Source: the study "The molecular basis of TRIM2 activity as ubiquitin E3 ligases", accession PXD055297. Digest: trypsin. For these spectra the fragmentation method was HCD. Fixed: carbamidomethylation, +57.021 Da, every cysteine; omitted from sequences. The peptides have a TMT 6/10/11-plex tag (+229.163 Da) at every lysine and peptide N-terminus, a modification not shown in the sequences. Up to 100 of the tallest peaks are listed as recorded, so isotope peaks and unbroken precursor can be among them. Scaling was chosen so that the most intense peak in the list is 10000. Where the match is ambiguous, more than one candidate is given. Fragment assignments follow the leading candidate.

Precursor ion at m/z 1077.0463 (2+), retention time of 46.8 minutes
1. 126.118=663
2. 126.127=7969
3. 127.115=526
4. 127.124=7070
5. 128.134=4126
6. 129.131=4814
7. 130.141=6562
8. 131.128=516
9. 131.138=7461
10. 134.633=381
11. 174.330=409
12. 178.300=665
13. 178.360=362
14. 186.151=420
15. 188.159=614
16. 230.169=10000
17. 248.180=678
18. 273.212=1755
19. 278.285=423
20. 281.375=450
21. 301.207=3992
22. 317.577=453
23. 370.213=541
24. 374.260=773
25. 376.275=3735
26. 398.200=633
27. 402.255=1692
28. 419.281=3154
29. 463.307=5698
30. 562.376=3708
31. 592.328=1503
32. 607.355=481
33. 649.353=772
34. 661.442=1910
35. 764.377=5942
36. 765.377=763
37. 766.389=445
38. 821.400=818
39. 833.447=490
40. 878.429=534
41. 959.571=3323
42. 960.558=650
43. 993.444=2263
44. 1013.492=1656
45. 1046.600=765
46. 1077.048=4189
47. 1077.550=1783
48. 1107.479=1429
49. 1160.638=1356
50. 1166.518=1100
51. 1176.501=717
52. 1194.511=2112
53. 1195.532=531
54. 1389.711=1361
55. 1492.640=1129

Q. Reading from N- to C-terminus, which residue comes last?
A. K (lysine).

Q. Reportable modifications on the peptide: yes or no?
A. Yes, the peptide is modified: oxidation to kynurenine on W3.

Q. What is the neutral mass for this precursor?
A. Mass (neutral) 2152.078 Da, computed as (m/z − 1.00728) × 2.

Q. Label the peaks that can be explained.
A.
126.118	reporter ion
126.127	reporter ion
127.124	reporter ion
128.134	reporter ion
129.131	reporter ion
130.141	reporter ion
131.138	reporter ion
230.169	intact tag
273.212	a1
301.207	b1
374.260	a2
376.275	y1
398.200	internal PSNV
402.255	b2
463.307	y2
562.376	y3
592.328	b3
649.353	b4
661.442	y4
764.377	b5
765.377	b5 iso1
821.400	b6
959.571	y7
993.444	b8
1046.600	y8
1077.048	parent²⁺
1077.550	parent²⁺ iso1
1107.479	b9
1160.638	y9
1166.518	a10
1176.501	b10-H2O
1194.511	b10
1389.711	y12
1492.640	b13

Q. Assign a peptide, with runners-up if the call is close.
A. ATW(kyn)GDGGDNSPSNVVSK (prob. 0.90)

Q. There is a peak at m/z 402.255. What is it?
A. Peak m/z 402.255 -> b2: the first 2 residues (AT), charge 1+.

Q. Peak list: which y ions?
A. y1, y2, y3, y4, y7, y8, y9 and y12.